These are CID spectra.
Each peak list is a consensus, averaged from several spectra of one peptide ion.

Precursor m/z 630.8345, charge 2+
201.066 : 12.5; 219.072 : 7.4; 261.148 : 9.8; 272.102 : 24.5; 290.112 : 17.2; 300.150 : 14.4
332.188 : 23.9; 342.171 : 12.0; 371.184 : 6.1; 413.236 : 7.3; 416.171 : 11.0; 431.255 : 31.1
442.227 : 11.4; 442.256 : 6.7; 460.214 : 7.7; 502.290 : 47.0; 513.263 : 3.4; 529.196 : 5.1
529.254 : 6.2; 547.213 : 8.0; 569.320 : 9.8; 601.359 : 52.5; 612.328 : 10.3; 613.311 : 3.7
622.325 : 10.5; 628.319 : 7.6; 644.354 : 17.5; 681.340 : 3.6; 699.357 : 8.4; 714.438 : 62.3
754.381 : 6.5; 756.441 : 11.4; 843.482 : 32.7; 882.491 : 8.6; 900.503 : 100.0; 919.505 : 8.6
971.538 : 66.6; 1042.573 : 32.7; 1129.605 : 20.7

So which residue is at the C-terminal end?
K, that is, lysine.

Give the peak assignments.
261.148 -> y3 +GGK, 332.188 -> y4 +A, 431.255 -> y5 +V, 502.290 -> y6 +A, 601.359 -> y7 +V, 714.438 -> y8 +L, 843.482 -> y9 +E, 900.503 -> y10 +G, 971.538 -> y11 +A, 1042.573 -> y12 +A, 1129.605 -> y13 +S, 290.112 -> b3 +MSA, 547.213 -> b6 +AGE, 413.236 -> y9-H2O²⁺, 882.491 -> y10-H2O, 201.066 -> b2-H2O, 272.102 -> b3-H2O, 529.196 -> b6-H2O, 300.150 -> int(GEL), 371.184 -> int(AGEL)

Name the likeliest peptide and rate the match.
MSAAGELVAVAGGK
P(correct): 99%

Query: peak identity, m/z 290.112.
The peak at m/z 290.112 is b3: the first 3 residues (MSA), charge 1+.

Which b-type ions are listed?
b3 and b6.

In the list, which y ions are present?
y3, y4, y5, y6, y7, y8, y9, y10, y11, y12 and y13.

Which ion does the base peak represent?
You are looking at y10 at m/z 900.503, which corresponds to the last 10 residues (GELVAVAGGK), charge 1+.